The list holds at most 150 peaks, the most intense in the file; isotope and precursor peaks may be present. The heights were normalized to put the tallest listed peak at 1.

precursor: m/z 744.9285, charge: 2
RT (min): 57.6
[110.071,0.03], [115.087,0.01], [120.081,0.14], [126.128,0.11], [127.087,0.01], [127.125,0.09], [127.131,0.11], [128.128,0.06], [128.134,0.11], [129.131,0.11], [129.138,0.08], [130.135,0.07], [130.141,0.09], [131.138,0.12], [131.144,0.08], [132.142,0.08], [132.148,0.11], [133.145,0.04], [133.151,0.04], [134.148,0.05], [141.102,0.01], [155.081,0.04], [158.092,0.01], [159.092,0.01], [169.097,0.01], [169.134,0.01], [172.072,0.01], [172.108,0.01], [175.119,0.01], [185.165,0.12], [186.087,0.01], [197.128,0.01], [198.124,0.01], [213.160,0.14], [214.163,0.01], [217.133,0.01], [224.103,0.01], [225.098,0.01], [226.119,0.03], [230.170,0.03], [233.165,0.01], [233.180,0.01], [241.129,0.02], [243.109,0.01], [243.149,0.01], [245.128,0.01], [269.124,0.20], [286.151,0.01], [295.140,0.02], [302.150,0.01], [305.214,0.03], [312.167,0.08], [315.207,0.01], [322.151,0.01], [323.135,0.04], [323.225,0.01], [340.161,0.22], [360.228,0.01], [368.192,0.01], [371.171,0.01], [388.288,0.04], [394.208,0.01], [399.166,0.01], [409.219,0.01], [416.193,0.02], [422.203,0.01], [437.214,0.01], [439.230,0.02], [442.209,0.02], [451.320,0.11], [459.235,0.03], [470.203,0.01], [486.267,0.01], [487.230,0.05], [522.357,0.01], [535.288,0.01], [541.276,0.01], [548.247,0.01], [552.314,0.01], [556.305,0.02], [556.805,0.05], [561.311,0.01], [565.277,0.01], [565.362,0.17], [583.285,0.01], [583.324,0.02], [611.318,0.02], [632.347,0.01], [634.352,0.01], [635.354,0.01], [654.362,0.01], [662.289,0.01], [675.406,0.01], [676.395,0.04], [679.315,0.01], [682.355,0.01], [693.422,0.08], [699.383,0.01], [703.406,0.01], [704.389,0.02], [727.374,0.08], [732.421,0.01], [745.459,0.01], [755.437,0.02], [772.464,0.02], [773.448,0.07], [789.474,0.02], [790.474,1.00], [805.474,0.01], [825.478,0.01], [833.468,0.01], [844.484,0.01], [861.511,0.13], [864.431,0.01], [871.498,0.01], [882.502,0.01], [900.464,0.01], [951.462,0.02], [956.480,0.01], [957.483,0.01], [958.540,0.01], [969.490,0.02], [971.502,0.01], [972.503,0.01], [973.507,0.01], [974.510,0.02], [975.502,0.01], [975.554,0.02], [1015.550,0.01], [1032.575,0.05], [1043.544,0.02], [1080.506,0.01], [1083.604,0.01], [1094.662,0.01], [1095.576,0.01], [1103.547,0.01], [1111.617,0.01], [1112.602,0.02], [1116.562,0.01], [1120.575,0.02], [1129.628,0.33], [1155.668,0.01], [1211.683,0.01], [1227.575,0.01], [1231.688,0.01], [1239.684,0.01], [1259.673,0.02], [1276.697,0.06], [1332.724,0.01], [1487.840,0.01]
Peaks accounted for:
| m/z | ion |
|---|---|
| 451.320 | y(1) |
| 565.362 | y(2) |
| 693.422 | y(3) |
| 790.474 | y(4) |
| 861.511 | y(5) |
| 975.554 | y(6) |
| 1032.575 | y(7) |
| 1129.628 | y(8) |
| 1276.697 | y(9) |
| 213.160 | b(2) |
| 360.228 | b(3) |
| 699.383 | b(7) |
| 676.395 | y(3)-NH3 |
| 772.464 | y(4)-H2O |
| 773.448 | y(4)-NH3 |
| 844.484 | y(5)-NH3 |
| 1015.550 | y(7)-NH3 |
| 1112.602 | y(8)-NH3 |
| 556.805 | y(8)-NH3++ |
| 1259.673 | y(9)-NH3 |
| 611.318 | b(6)-NH3 |
| 682.355 | b(7)-NH3 |
| 185.165 | a(2) |
| 127.087 | PG-CO internal |
| 141.102 | AP-CO internal |
| 155.081 | PG internal |
| 158.092 | NA-CO internal |
| 169.097 | AP internal |
| 172.072 | GN internal |
| 186.087 | NA internal |
| 198.124 | PQ-CO internal |
| 217.133 | FP-CO internal |
| 226.119 | PQ internal |
| 243.109 | QN internal |
| 245.128 | FP internal |
| 269.124 | PGN internal |
| 302.150 | FPG internal |
| 340.161 | PQN internal |
| 416.193 | FPGN internal |
| 437.214 | PGNAP internal |
| 565.277 | PGNAPQ internal |
| 120.081 | immonium F |
| 305.214 | cleaved tag |
| 126.128 | reporter ion |
| 127.125 | reporter ion |
| 127.131 | reporter ion |
| 128.128 | reporter ion |
| 128.134 | reporter ion |
| 129.131 | reporter ion |
| 129.138 | reporter ion |
| 130.135 | reporter ion |
| 130.141 | reporter ion |
| 131.138 | reporter ion |
| 131.144 | reporter ion |
| 132.142 | reporter ion |
| 132.148 | reporter ion |
| 133.145 | reporter ion |
| 133.151 | reporter ion |
| 134.148 | reporter ion |
| 214.163 | b(2) M+1 |
Assignment: VLFPGNAPQNK(+304.21) [99%]
PTMs: a TMTpro tag on K11 | Theoretical neutral mass: 1487.8421 Da | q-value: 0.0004 | Precursor neutral mass: 1487.842 Da | Order not fixed by the main ion series: V1-L2

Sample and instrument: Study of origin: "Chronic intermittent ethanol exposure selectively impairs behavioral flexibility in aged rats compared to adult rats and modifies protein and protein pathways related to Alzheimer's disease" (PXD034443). The sample originates from Rattus norvegicus. Sample details: material: hippocampus; time: young adult (8 weeks old at start); tmt mix: ethanol gavage and water gavage rats; fraction: 8. Protease used: trypsin. Mass spectrometer used: Q Exactive HF.